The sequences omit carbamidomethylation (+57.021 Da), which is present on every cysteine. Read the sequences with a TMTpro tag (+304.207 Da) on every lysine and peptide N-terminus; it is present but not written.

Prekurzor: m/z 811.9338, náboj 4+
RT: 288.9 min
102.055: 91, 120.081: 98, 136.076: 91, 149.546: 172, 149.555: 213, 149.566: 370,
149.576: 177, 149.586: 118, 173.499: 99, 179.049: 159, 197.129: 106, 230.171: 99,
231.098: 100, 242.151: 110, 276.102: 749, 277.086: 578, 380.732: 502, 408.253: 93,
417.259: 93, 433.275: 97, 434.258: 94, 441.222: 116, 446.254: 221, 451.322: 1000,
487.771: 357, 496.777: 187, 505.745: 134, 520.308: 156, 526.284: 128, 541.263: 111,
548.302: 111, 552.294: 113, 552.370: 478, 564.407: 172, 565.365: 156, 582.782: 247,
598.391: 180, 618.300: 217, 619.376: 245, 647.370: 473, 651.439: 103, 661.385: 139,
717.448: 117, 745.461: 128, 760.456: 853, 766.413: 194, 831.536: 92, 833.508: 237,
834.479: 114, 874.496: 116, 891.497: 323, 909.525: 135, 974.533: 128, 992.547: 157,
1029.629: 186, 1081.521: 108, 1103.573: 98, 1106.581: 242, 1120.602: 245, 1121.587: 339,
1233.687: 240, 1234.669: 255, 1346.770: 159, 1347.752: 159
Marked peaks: E immonium 102.055, y1 451.322, b2 520.308, y2 552.370, b3 619.376, y3 651.439, b4 766.413, y5 909.525, b7 1081.521
Assignment: SQVM[Oxidation]DEATALQLQEGLTSIEEVTK (high, 90%)
Formula: C126[13C]14H236N30[15N]4O50S
Monoisotopic mass: 3243.7041 Da
Explained intensity: 18%
Bond coverage: 8 of 23
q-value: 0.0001
Taxon: Mus musculus
Order not fixed by the main ion series: S1-Q2, D5-A7, T8-I19

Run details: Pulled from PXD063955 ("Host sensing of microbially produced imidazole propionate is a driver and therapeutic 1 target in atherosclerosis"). The material is from Mus musculus. Cleavage enzyme: trypsin. Setup: Orbitrap Fusion, HCD.